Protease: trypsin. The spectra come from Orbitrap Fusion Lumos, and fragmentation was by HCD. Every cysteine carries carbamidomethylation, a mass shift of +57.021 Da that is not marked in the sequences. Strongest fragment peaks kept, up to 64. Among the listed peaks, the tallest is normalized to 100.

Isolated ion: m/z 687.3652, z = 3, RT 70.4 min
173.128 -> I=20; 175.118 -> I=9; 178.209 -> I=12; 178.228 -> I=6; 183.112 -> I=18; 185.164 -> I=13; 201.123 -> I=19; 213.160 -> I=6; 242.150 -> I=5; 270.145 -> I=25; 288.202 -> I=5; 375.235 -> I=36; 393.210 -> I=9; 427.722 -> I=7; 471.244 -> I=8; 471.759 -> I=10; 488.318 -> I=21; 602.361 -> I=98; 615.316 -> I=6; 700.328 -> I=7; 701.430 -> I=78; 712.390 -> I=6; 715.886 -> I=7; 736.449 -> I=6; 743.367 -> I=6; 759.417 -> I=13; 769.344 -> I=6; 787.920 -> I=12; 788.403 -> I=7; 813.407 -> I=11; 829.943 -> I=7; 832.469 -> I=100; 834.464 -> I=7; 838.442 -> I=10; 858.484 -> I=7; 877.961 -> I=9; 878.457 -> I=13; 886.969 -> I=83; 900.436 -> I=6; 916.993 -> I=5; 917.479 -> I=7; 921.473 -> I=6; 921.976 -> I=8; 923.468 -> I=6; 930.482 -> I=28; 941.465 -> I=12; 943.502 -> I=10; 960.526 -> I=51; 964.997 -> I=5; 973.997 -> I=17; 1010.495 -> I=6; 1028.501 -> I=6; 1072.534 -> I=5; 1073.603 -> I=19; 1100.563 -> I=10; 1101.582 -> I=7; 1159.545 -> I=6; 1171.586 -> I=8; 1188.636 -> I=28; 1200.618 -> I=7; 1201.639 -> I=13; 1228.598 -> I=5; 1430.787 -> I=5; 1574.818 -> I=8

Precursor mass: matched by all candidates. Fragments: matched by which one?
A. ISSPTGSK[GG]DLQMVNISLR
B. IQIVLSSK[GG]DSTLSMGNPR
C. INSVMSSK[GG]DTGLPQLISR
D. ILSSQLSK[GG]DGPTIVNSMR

Option A. Matched ions (b and y): 22 for A, 4 for B, 6 for C and 6 for D.

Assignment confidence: confident
Identified fragments: 832.469 (y7), 602.361 (y5), 886.969 (y15^2), 701.430 (y6), 960.526 (y8), 375.235 (y3), 930.482 (y16^2), 1188.636 (y10), 270.145 (b3-H2O), 488.318 (y4), 173.128 (a2), 201.123 (b2), 1073.603 (y9), 183.112 (b2-H2O), 973.997 (y17^2), 759.417 (y12^2), 878.457 (y15-NH3^2), 787.920 (y13^2), 1100.563 (b10), 838.442 (y14^2), 471.759 (y8-H2O^2), 877.961 (y15-H2O^2), 175.118 (y1), 1574.818 (y13), 921.976 (y16-NH3^2), 700.328 (int(PTGSK[GG]D)), 715.886 (y11^2), 427.722 (b8-H2O^2), 1200.618 (a11), 921.473 (y16-H2O^2), 964.997 (y17-H2O^2), 242.150 (int(LQ)), 288.202 (y2), 1430.787 (y11), 1228.598 (b11)